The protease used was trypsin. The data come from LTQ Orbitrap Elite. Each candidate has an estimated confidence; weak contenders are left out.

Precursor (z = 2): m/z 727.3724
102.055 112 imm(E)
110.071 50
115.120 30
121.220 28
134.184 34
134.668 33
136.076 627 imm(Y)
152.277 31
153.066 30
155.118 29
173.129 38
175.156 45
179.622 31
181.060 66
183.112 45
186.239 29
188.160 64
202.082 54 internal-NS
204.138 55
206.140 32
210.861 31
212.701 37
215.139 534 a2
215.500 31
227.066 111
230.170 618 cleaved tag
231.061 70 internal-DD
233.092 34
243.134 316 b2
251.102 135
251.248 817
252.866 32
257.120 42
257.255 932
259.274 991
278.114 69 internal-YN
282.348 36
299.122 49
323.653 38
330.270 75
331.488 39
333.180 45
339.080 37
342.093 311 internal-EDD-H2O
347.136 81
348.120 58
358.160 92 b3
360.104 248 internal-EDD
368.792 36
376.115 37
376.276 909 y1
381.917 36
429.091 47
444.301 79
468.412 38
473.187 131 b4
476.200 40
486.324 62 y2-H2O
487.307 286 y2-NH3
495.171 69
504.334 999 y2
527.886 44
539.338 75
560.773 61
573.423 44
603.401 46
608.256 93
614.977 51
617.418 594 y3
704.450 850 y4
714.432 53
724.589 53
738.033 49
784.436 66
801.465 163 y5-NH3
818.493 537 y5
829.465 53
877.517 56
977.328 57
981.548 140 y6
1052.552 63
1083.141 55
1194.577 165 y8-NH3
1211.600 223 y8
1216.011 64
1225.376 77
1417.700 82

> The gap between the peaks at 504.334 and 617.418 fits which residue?
Gap 113.084: leucine or isoleucine (L/I), residue mass 113.084.

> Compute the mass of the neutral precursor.
1452.730 Da, calculated as (m/z − 1.00728) × 2.

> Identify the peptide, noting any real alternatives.
IEDDYNSLQK[+229.1629]
Probability correct: 99%
Runners-up: -